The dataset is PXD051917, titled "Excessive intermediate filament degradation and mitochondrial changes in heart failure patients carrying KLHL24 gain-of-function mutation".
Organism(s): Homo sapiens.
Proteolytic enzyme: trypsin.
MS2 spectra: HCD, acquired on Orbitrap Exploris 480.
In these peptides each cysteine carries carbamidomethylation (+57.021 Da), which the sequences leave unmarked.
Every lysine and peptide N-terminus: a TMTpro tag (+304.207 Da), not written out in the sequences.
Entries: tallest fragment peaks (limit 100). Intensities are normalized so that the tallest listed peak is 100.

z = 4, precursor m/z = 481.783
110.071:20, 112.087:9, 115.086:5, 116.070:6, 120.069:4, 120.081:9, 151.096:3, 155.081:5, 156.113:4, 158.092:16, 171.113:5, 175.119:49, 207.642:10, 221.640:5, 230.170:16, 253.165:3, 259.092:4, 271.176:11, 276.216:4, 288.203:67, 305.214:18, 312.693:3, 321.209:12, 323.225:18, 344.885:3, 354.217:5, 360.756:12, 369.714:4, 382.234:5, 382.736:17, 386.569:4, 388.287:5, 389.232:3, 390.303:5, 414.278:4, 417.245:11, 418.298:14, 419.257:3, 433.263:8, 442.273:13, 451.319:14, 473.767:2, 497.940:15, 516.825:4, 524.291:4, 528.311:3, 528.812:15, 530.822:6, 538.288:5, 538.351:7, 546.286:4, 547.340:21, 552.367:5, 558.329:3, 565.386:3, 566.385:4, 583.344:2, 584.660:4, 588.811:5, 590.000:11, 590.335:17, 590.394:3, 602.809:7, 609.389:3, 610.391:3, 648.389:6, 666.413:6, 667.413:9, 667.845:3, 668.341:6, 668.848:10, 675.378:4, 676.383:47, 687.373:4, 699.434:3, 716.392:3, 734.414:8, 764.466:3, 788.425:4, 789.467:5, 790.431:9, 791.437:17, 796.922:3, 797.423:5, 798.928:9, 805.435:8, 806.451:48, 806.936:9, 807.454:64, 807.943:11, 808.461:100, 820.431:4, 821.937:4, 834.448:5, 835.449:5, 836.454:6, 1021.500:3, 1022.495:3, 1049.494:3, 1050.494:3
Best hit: NRELEEELRK, fairly high
Modified residues: only the fixed ones
Chemical formula: C70[13C]14H144N20[15N]4O26
Intensity explained: 8%
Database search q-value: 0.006
Organism: Homo sapiens
Order taken from the database: E3-E5, L8-R9
Labelled peaks: {"451.319": "y1", "360.756": "y3++", "675.378": "y8++", "419.257": "b1", "473.767": "b5++", "538.288": "b6++", "602.809": "b7++", "590.394": "y2-NH3", "558.329": "b2-NH3", "687.373": "b3-NH3", "112.087": "Imm-R-NH3", "305.214": "cleaved tag"}